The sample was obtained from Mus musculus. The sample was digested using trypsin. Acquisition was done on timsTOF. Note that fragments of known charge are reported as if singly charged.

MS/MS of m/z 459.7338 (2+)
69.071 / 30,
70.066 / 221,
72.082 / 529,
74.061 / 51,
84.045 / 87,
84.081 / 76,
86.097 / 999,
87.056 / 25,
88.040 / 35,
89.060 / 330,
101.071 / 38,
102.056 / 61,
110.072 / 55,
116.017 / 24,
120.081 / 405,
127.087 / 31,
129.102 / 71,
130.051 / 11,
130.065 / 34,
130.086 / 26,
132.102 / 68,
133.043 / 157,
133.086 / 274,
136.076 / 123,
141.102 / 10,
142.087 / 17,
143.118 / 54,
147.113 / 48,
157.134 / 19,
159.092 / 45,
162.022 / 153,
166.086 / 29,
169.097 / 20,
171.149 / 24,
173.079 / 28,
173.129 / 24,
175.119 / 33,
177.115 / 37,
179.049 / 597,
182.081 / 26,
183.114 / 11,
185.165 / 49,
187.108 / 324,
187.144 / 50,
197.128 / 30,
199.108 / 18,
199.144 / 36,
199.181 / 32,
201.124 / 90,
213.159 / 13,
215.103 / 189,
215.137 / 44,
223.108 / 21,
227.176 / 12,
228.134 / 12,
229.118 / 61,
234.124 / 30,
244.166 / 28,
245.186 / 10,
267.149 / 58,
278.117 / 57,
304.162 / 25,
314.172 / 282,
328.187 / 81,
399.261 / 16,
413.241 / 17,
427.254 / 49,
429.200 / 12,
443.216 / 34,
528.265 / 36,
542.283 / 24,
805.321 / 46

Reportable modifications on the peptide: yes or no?
Yes. On the peptide: carbamidomethylation on C8.

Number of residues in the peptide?
8 residues in total.

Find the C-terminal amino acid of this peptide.
C, cysteine.

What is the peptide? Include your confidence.
DVVVDLVC[+57.0215]
ID confidence: high

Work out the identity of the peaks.
72.082 -> immonium V, 86.097 -> immonium L/I, 88.040 -> a1+, 133.043 -> immonium C(cam), 171.149 -> internal-VV-CO, 179.049 -> y1+, 185.165 -> internal-LV-CO, 187.108 -> a2+, 199.144 -> internal-VV, 201.124 -> internal-DL-CO, 213.159 -> internal-LV, 215.103 -> b2+, 229.118 -> internal-DL, 278.117 -> y2+, 314.172 -> b3+, 328.187 -> internal-VDL, 413.241 -> b4+, 427.254 -> internal-VVDL, 528.265 -> b5+

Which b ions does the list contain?
b2, b3, b4 and b5.

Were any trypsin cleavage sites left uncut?
No missed sites.

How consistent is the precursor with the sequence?
The calculated m/z comes out at 459.7337, for an error of +0.2 ppm.

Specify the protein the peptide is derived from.
2-oxoglutarate dehydrogenase complex component E1 (Ogdh, Q60597), residues 500 to 507 (shared; other genes: 1).